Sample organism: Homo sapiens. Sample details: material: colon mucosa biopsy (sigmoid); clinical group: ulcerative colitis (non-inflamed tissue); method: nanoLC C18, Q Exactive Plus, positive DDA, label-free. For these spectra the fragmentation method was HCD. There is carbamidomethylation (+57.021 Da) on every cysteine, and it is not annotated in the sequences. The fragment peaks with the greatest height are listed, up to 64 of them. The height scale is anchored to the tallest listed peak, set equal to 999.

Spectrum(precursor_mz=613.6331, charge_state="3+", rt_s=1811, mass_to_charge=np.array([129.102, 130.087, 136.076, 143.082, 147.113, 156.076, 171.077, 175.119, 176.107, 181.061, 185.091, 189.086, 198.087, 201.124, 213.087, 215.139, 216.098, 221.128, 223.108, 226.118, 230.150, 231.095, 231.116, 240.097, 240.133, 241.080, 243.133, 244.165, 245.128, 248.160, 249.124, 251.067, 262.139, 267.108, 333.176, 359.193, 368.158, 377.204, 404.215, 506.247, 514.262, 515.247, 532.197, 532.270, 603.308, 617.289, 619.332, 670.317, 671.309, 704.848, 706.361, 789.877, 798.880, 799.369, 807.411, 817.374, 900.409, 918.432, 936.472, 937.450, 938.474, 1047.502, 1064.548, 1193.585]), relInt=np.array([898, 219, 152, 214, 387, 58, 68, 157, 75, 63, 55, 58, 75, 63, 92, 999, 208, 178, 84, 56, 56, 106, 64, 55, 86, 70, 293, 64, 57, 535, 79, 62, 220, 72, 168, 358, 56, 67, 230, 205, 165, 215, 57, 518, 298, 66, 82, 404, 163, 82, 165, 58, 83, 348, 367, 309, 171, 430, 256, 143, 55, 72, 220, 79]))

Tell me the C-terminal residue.
Lysine, K.

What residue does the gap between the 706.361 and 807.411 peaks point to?
The gap amounts to 101.050; the matching residue is threonine (T) at residue mass 101.048.

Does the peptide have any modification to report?
No, none.

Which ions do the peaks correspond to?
{"y1 +K": 147.113, "y2 +T": 248.160, "y3 +E": 377.204, "y4 +E": 506.247, "y5 +L": 619.332, "y6 +S": 706.361, "y7 +T": 807.411, "y7++": 404.215, "y9 +KE": 1064.548, "y10 +E": 1193.585, "y12++ +NT": 704.848, "y14++ +ST": 798.880, "b2 +LE": 243.133, "y1-H2O": 129.102, "y1-NH3": 130.087, "y2-H2O": 230.150, "y3-H2O": 359.193, "y8-H2O": 918.432, "y9-NH3": 1047.502, "y14-H2O++": 789.877, "a2": 215.139, "internal-ST-H2O": 171.077, "internal-ST": 189.086, "internal-TN-H2O": 198.087, "internal-SL": 201.124, "internal-TE-H2O": 213.087, "internal-TN": 216.098, "internal-TE": 231.095}

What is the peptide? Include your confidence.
{"LESTNTEKETSLEETK": "99%"}

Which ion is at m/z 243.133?
At m/z 243.133 the ion is b2, which denotes the first 2 residues (LE), charge 1+.

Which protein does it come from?
E3 ubiquitin-protein ligase HUWE1 (HUWE1, Q7Z6Z7), residues 1726 to 1741.